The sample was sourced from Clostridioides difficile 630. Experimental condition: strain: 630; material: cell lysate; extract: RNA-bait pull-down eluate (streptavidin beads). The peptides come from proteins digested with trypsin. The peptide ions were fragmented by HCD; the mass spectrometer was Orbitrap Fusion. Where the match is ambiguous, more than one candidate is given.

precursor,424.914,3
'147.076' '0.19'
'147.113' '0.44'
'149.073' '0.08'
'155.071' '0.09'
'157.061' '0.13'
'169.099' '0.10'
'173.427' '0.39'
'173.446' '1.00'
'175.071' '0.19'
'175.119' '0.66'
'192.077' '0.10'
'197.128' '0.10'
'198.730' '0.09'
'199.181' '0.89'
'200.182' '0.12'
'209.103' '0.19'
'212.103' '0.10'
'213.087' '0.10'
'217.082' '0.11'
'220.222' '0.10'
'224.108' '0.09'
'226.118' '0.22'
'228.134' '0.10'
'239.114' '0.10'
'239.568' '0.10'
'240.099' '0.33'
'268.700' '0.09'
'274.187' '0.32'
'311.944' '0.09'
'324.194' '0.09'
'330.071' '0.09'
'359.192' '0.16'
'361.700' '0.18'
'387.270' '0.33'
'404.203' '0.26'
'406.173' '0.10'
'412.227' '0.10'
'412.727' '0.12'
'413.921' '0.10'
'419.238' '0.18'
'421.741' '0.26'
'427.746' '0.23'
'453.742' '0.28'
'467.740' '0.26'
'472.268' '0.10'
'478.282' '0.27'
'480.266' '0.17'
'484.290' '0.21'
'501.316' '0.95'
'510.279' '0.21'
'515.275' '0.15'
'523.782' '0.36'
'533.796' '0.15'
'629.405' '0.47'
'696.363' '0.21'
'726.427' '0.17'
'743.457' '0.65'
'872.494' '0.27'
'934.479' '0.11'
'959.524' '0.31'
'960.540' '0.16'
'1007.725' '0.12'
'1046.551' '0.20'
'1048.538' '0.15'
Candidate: IISSENKNLVR [99%]
Modified residues: none | Theoretical neutral mass: 1271.7197 Da | Intensity explained: 49% | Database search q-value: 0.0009 | Organism: Clostridioides difficile | Measured neutral mass: 1271.720 Da | Order not shown by the fragments: none
Annotation: y1 175.119, y2 274.187, y3 387.270, y4 501.316, y5 629.405, y6 743.457, y7 872.494, y8 959.524, y8++ 480.266, y9 1046.551, y9++ 523.782, y4-NH3 484.290, y6-NH3 726.427, y7-H2O++ 427.746, y9-NH3++ 515.275, a2 199.181, precursor-NH3+++ 419.238, internal SS-CO 147.076, internal SS-H2O 157.061, internal SS 175.071, internal SE 217.082, internal NL 228.134